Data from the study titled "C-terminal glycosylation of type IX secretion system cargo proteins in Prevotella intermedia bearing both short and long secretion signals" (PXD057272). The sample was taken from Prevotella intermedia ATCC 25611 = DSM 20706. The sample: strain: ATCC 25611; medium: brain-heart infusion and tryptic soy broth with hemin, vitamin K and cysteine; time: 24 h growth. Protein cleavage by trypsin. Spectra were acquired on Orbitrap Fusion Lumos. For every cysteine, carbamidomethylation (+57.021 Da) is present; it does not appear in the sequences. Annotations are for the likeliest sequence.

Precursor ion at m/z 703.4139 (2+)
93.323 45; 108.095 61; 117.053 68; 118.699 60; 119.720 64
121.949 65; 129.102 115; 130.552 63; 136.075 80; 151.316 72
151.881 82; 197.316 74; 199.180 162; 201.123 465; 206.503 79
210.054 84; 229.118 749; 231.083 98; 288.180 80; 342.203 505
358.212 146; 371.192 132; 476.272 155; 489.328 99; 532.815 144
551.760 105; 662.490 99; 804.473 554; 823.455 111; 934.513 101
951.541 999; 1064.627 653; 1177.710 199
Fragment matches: 129.10 [y1-H2O], 136.08 [imm Y], 201.12 [a2], 229.12 [b2], 342.20 [b3], 476.27 [y7++], 532.82 [y8++], 804.47 [y6], 934.51 [y7-NH3], 951.54 [y7], 1064.63 [y8], 1177.71 [y9]
Candidate: DIIIFYQRPLK
Estimated probability: 90%
Elemental formula: C68H108N16O16
Explained intensity: 72%
Bonds covered: 4 of 10
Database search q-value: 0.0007
Protein: CRISPR-associated endonuclease Cas9 (cas9, A0A2M8M9S1)
Residues: 356-366
Precursor neutral mass: 1404.813 Da
Order not shown by the fragments: D1-I2, Y6-K11